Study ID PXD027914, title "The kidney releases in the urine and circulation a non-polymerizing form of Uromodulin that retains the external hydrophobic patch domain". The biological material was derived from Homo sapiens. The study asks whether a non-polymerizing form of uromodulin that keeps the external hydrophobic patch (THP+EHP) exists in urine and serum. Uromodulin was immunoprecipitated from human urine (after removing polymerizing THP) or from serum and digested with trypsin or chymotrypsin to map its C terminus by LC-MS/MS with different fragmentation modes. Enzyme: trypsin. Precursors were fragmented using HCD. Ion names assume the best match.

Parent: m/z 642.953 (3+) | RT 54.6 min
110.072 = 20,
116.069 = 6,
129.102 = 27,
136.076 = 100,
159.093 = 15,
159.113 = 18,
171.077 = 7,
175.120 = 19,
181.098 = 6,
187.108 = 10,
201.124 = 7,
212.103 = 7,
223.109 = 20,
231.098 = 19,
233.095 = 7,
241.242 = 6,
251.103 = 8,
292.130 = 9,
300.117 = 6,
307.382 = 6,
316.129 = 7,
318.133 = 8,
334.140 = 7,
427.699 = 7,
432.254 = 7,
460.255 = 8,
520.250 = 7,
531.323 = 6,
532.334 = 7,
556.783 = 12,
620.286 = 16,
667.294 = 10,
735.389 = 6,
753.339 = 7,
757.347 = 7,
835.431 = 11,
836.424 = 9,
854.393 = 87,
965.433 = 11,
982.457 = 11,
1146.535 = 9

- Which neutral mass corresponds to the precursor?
  It comes to 1925.837 Da, via (m/z − 1.00728) × 3.

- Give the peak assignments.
  175.120  y1 +R
460.255  y4 +GLD
620.286  y5 +C(cam)
757.347  y6 +H
854.393  y7 +P
427.699  y7(2+)
982.457  y8 +Q
667.294  y11(2+) +GMY
251.103  b2 +YS
965.433  y8-17
233.095  b2-18
334.140  b3-18
223.109  a2
231.098  internal TE
292.130  internal YQ
318.133  internal STE
110.072  H immonium
136.076  Y immonium

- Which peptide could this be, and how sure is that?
  1. YSTELGMYQPHC(cam)GLDR: confident

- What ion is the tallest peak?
  m/z 136.076, ion Y immonium, the immonium ion of tyrosine.